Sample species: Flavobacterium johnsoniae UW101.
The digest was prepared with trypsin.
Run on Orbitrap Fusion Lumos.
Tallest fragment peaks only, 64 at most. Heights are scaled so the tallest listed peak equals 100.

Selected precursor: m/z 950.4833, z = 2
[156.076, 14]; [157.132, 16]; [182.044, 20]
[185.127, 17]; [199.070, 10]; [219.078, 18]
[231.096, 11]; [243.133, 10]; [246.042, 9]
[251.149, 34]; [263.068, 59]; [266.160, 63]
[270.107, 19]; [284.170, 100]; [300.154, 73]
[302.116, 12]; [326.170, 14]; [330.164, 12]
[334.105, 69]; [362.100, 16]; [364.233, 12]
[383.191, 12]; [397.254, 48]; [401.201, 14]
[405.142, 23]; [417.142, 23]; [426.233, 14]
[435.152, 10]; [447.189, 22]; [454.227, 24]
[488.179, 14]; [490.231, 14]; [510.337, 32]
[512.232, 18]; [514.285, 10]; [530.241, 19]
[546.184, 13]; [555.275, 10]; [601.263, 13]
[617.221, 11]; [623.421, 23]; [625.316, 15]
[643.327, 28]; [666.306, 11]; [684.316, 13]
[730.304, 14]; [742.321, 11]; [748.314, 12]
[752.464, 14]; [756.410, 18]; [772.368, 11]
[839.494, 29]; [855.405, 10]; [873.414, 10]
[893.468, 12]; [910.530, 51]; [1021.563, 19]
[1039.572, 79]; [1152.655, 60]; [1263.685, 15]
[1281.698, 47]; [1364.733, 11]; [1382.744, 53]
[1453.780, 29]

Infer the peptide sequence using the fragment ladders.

Precursor at m/z 950.4833 and 2+, hence neutral mass 1898.952 Da.

Beginning at water plus a proton (19.018), read the y ions from the C-terminus:
y2 284.170: +265.152 = a mass that would fit H + K
y3 397.254: +113.084 = L/I
y4 510.337: +113.083 = L/I
y5 623.421: +113.084 = L/I
y6 752.464: +129.043 = E
y7 839.494: +87.030 = S
y8 910.530: +71.036 = A
y9 1039.572: +129.042 = E
y10 1152.655: +113.083 = L/I
y11 1281.698: +129.043 = E
y12 1382.744: +101.046 = T
y13 1453.780: +71.036 = A
How far from the last y ion to MH+? 446.18 = a gap, not read here

b ladder, read from the N-terminal end, beginning with a proton (1.007):
b2 185.127: +184.120 = a mass that would fit A + L/I
b3 300.154: +115.027 = D
b4 447.189: +147.035 = M(+15.99)
b? 748.314: +301.125 = a mass that would fit D + W

Combined: <gap 184.120>DM[+15.9949]ATELEASELLL<gap 265.152>. These steps give only the mass of each gap. Any L could be I.

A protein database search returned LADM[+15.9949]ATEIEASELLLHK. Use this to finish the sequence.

The gap of 184.120 is LA, calculated 184.121.
The gap of 265.152 is HK, calculated 265.154.
Total: 1898.966 Da calculated, 1898.952 Da from the precursor.

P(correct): 0.99
Matched peaks: 157.13 = a2, 185.13 = b2, 219.08 = int M[+15.9949]A, 231.10 = int TE, 243.13 = int EI, 251.15 = int LH, 263.07 = int DM[+15.9949], 266.16 = y2-H2O, 284.17 = y2, 300.15 = b3, 330.16 = int SEL, 334.11 = int ADM[+15.9949], 364.23 = int LLH, 383.19 = b4-CH4SO, 397.25 = y3, 401.20 = int IEAS, 405.14 = int ADM[+15.9949]A, 435.15 = int DM[+15.9949]AT, 447.19 = b4, 454.23 = b5-CH4SO, 510.34 = y4, 555.28 = b6-CH4SO, 601.26 = b6-H2O, 623.42 = y5, 684.32 = b7-CH4SO, 730.30 = b7-H2O, 748.31 = b7, 752.46 = y6, 839.49 = y7, 910.53 = y8, 1021.56 = y9-H2O, 1039.57 = y9, 1152.66 = y10, 1263.69 = y11-H2O, 1281.70 = y11, 1364.73 = y12-H2O, 1382.74 = y12, 1453.78 = y13